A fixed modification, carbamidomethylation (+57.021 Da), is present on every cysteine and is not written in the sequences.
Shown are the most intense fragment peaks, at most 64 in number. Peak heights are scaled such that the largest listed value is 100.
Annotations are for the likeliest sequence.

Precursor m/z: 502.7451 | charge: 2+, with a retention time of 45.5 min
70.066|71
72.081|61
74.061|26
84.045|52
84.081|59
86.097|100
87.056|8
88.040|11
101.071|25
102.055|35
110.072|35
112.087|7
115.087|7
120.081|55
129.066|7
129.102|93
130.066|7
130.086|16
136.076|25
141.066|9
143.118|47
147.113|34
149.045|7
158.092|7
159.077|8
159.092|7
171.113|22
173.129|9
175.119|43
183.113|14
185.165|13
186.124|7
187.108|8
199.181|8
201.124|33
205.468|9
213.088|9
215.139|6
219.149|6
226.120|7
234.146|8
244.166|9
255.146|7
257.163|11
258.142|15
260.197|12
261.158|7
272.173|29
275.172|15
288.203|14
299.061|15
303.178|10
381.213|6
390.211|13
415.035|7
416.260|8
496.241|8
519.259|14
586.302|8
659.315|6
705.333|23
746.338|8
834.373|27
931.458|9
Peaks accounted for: immonium V (72.081), immonium E-H2O (84.045), immonium Q (101.071), immonium E (102.055), immonium R-NH3 (112.087), a2 (143.118), y1-NH3 (158.092), immonium W (159.092), b2 (171.113), y1 (175.119), y2 (303.178), y3 (390.211), y5 (705.333), y6 (834.373)
Shortlist:
* AVEWESQR (99%)
Chemical formula: C43H65N13O15
Precursor mass error: +3.3 ppm
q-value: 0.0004

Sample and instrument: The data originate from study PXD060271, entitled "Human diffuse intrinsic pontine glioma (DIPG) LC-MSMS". The sample originates from Homo sapiens. Sample details: material: cells; extract: anti-Flag immunoprecipitation. The proteins underwent trypsin digestion. Setup: Q Exactive HF, HCD.